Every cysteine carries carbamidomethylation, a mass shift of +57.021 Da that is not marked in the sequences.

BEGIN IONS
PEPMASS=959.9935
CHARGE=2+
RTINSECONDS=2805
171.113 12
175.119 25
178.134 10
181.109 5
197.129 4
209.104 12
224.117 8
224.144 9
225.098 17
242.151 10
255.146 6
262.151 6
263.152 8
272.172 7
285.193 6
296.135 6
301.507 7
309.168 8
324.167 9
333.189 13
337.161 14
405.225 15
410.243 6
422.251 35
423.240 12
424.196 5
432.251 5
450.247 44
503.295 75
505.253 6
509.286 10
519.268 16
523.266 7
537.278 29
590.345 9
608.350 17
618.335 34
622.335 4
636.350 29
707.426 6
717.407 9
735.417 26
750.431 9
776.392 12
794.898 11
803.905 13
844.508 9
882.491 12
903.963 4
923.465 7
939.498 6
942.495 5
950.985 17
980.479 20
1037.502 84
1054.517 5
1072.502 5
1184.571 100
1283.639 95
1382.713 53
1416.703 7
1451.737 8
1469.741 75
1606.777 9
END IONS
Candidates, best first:
1. IGAAHSVVFGGFSADAVASR	high
Calculated monoisotopic mass: 1917.9697 Da
Matched intensity: 84%
Cleavages seen: 15 of 19
Protein: Acetyl-coenzyme A synthetase (acs, A0ABY6I953)
Protein positions: 157-176
Residues the ladder does not order: I1-G2, S13-D15, A16-V17
Fragment matches: 1184.571 (y12), 1283.639 (y13), 1037.502 (y11), 503.295 (y5), 1469.741 (y15), 1382.713 (y14), 450.247 (b5), 422.251 (a5), 618.335 (b7-18), 537.278 (b6), 636.350 (b7), 735.417 (b8), 175.119 (y1), 980.479 (y10), 225.098 (HS internal), 950.985 (parent-18^2), 608.350 (a7), 519.268 (b6-18), 337.161 (GAAH internal), 803.905 (y16^2), 333.189 (y3), 209.104 (AH internal), 171.113 (b2), 882.491 (b9), 776.392 (y8), 794.898 (y16-18^2), 242.151 (b3), 509.286 (a6), 324.167 (HSV internal), 717.407 (b8-18), 1451.737 (y15-18), 1416.703 (b15), 923.465 (y9), 262.151 (y2), 707.426 (a8), 939.498 (b10), 296.135 (AHS internal), 181.109 (AH-28 internal)

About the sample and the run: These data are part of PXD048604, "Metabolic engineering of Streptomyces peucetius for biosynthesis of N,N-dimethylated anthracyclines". Organism(s): Streptomyces peucetius subsp. caesius. The proteins had been digested by trypsin. Instrument: Q Exactive HF; fragmentation: HCD.